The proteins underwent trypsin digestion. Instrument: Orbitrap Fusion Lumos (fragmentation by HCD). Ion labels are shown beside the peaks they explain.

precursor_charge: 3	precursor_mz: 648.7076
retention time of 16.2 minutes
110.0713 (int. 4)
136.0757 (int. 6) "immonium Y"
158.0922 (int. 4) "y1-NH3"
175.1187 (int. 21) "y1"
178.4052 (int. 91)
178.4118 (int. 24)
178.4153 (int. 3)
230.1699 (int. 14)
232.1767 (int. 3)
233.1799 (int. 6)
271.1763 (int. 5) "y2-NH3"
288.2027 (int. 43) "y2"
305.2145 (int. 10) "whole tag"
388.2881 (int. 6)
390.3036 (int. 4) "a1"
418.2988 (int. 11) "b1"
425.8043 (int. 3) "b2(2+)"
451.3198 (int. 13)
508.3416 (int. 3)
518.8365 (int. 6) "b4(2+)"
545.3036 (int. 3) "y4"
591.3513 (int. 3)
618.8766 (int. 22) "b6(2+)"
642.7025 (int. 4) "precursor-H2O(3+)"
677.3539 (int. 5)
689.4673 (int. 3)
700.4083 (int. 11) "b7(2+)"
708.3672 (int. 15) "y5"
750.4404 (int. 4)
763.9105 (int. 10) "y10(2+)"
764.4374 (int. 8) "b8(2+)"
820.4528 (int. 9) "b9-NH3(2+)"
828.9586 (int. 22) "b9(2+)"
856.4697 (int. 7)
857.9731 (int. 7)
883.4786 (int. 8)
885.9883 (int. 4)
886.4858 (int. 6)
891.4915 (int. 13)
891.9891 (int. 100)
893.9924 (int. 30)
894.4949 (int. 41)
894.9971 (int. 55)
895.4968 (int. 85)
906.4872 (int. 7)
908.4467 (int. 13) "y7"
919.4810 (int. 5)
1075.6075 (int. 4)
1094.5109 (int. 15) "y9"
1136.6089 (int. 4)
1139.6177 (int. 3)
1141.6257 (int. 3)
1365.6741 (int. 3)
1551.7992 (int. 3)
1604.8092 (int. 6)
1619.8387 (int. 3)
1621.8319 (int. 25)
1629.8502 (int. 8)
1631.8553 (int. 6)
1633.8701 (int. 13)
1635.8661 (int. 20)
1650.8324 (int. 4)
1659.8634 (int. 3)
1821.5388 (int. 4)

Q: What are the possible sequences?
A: [+304.2071]-LK[+304.2071]GEAEYQEIR [99%]

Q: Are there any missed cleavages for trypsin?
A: The number of missed sites is 1: after K2.

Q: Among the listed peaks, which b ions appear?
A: b1, b2, b4, b6, b7, b8 and b9.

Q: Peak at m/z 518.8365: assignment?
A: The signal at m/z 518.8365 corresponds to b4(2+), namely the first 4 residues (LKGE), charge 2+.

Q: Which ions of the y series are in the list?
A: y1, y2, y4, y5, y7, y9 and y10.